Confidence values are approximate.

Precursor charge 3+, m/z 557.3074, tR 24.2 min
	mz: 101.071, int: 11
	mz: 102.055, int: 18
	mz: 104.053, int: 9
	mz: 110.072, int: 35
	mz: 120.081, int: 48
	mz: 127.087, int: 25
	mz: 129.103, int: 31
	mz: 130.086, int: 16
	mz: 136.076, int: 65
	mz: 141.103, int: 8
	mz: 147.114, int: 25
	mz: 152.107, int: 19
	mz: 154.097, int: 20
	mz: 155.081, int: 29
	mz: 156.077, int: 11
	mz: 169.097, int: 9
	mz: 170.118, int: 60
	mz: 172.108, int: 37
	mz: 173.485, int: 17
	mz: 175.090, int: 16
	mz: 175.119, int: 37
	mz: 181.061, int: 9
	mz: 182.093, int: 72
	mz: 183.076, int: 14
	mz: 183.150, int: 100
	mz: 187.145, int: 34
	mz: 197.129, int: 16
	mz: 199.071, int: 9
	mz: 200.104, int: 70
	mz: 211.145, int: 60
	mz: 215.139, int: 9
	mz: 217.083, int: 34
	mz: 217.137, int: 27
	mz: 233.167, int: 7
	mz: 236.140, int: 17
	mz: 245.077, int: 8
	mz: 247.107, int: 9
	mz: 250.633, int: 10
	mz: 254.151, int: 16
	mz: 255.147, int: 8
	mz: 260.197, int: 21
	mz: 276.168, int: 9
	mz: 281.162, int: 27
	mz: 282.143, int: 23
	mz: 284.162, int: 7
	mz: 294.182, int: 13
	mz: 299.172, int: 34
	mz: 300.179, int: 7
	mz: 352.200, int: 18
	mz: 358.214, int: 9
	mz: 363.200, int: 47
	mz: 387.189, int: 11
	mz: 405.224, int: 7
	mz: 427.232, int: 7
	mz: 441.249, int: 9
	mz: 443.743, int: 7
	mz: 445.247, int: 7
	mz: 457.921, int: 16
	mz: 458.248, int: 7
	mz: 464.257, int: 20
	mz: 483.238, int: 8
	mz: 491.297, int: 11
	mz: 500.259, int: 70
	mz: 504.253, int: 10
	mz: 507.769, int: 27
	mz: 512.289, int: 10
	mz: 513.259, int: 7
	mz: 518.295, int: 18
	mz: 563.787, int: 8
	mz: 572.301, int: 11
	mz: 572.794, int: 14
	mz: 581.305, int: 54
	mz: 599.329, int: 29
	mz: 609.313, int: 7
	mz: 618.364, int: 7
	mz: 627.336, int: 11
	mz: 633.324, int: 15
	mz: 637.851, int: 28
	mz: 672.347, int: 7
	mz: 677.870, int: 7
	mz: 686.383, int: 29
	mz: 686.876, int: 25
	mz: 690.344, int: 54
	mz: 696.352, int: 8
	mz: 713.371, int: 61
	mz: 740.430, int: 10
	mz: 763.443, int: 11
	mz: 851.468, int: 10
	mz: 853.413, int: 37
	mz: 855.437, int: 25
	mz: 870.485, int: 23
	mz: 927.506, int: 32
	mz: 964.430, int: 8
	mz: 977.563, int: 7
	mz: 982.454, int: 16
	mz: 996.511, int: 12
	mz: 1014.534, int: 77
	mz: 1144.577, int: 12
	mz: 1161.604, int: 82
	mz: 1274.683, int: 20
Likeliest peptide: QAVPLFSK[hydroxyisobutyryl]NVHSTR (0.90)
Calculated monoisotopic mass: 1668.8948 Da; Share of listed intensity explained: 56%; Backbone bonds with an ion: 12 of 13; From protein: Apoptosis inhibitor 5 (Api5, O35841); Protein positions: 244-257
Matched peaks: 183.150 int. PL-CO | 1161.604 y9+ | 1014.534 y8+ | 182.093 b2-H2O+ | 500.259 y4+ | 200.104 b2+ | 713.371 y6+ | 211.145 int. PL | 581.305 y9++ | 120.081 imm. F | 363.200 y3+ | 175.119 y1+ | 172.108 a2+ | 110.072 imm. H | 299.172 b3+ | 927.506 y7+ | 599.329 y5+ | 686.383 y11++ | 637.851 y10++ | 281.162 b3-H2O+ | 507.769 y8++ | 282.143 b3-NH3+ | 1274.683 y10+ | 464.257 y7++ | 457.921 y11+++ | 197.129 int. VP | 572.794 y9-NH3++ | 183.076 b2-NH3+ | 1144.577 y9-NH3+ | 101.071 a1+ | 491.297 b5-H2O+ | 572.301 y9-H2O++ | 250.633 y4++ | 358.214 int. PLF | 276.168 y2+ | 483.238 y4-NH3+ | 696.352 y6-NH3+ | 677.870 y11-NH3++ | 445.247 int. PLFS

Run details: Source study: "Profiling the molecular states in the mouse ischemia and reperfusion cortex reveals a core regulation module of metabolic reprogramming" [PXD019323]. The specimen is from Mus musculus. Peptides were generated by digestion with trypsin. These are HCD spectra acquired on Q Exactive Plus.